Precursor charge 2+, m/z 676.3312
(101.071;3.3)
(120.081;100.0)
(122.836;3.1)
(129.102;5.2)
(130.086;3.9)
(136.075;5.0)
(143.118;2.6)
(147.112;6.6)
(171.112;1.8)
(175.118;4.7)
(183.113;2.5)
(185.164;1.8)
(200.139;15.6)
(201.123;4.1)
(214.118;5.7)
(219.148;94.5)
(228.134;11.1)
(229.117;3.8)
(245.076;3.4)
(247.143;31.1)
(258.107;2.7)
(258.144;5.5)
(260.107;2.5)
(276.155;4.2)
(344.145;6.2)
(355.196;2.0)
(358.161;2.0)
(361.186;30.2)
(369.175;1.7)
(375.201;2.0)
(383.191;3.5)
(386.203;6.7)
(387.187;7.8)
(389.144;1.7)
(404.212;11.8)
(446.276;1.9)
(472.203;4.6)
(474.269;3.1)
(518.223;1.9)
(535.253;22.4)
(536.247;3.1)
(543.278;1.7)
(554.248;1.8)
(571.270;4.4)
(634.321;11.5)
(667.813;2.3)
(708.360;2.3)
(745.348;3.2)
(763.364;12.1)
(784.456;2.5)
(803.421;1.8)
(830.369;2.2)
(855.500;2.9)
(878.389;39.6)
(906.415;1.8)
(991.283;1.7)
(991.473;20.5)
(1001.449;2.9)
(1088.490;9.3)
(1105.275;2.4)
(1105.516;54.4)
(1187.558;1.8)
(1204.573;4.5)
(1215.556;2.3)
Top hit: FVNLDEVMQEK
Chance of being right: 99%
Calculated monoisotopic mass: 1350.6490 Da | Mass error: -0.8 ppm | Protein match: Gfo/Idh/MocA-like oxidoreductase N-terminal domain-containing protein (AXG93_673s1390, A0A176WKX9) | Protein's organism: Marchantia polymorpha
Marked peaks:
imm F: 120.081
a2: 219.148
y9: 1105.516
y7: 878.389
b2: 247.143
b3: 361.186
y4: 535.253
y8: 991.473
int(NL-CO): 200.139
y6: 763.364
y3: 404.212
y5: 634.321
int(NL): 228.134
y9-NH3: 1088.490
y3-NH3: 387.187
y3-H2O: 386.203
y1: 147.112
int(DEV): 344.145
int(VN): 214.118
y2-H2O: 258.144
y1-H2O: 129.102
int(NLDE): 472.203
y10: 1204.573
y2: 276.155
int(LD-CO): 201.123
y1-NH3: 130.086
int(LD): 229.117
int(DE): 245.076
imm Q: 101.071
y6-H2O: 745.348
b4: 474.269
int(QE): 258.107
int(MQ): 260.107
prec-NH3++: 667.813
int(LDE): 358.161
a4: 446.276
y4-NH3: 518.223

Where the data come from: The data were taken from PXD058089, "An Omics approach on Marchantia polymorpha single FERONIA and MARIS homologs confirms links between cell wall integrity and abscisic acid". The sample was sourced from Marchantia polymorpha. Sample details: run type: fraction series; material: thallus with rhizoids; pooled conditions: Tak-1, Tak-2, Mpfer-1, Mpmri-1; extract: strong cation exchange fractionation; fraction: SCX fraction 5. The peptides come from proteins digested with trypsin. Spectra were acquired by HCD fragmentation; the instrument was Q Exactive Plus.